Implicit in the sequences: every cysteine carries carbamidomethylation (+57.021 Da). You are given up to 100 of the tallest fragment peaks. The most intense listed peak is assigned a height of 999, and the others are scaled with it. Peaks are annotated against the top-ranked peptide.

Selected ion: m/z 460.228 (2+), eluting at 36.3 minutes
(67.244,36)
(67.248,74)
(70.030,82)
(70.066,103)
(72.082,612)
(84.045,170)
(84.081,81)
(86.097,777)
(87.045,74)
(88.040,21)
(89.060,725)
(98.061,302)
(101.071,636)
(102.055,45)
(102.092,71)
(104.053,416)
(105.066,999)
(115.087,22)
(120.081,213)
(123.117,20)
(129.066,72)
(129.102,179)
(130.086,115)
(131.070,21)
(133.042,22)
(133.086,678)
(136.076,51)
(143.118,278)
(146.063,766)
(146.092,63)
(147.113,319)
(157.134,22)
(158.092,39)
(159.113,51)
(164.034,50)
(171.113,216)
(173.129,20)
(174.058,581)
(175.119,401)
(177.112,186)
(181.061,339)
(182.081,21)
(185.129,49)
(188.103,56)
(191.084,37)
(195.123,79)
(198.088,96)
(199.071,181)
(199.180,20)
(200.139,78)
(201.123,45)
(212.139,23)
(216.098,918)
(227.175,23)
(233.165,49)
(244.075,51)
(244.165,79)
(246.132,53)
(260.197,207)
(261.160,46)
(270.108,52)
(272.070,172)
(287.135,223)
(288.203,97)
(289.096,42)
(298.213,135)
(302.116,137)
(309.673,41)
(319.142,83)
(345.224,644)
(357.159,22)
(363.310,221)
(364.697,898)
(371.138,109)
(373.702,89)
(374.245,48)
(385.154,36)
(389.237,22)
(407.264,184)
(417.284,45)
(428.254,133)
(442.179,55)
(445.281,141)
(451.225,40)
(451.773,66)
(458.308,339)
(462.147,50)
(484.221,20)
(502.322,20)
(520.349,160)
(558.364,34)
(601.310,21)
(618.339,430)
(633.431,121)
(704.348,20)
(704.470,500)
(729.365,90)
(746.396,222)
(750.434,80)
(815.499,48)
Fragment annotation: 175.119 y1, 288.203 y2, 345.224 y3, 458.308 y4, 618.339 y5, 309.673 y5^2, 746.396 y6, 373.702 y6^2, 174.058 b1, 302.116 b2, 462.147 b3, 158.092 y1-NH3, 601.310 y5-NH3, 729.365 y6-NH3, 146.063 a1, 451.225 prec-H2O^2, 84.045 imm(Q-NH3), 86.097 imm(L/I), 101.071 imm(Q), 104.053 imm(M), 133.042 imm(C(cam))
Putative peptide: (+42.01)-MQCLGIR
Probability: 0.99
Mods: acetylation on the N-terminus | Formula: C37H66N12O11S2 | Theoretical neutral mass: 918.4415 Da | Share of listed intensity explained: 33% | Bonds covered: 6 of 6 | Protein match: Isoform 2 of 1-phosphatidylinositol 4,5-bisphosphate phosphodiesterase delta-1 (PLCD1, P51178-2) | Taxon: Homo sapiens | Residues whose order the peaks leave open: none
Likely co-fragmented peptide: SQALLFIK (2+, m/z 460.28): 147.113 y1, 216.098 b2, 260.197 y2, 287.135 b3, 407.264 y3, 520.349 y4, 633.431 y5, 704.470 y6

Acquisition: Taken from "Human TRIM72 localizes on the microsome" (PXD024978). Sample origin: Homo sapiens. The sample: strain: HEK293T; material: TRIM72-bound microvesicle fraction (size exclusion chromatography); genotype: overexpression of 2xStrep-tagged human TRIM72; time: 48 h after transfection; extract: streptactin affinity purification and size exclusion fraction, FASP digest. The digest was prepared with trypsin. Acquired on Q Exactive with HCD.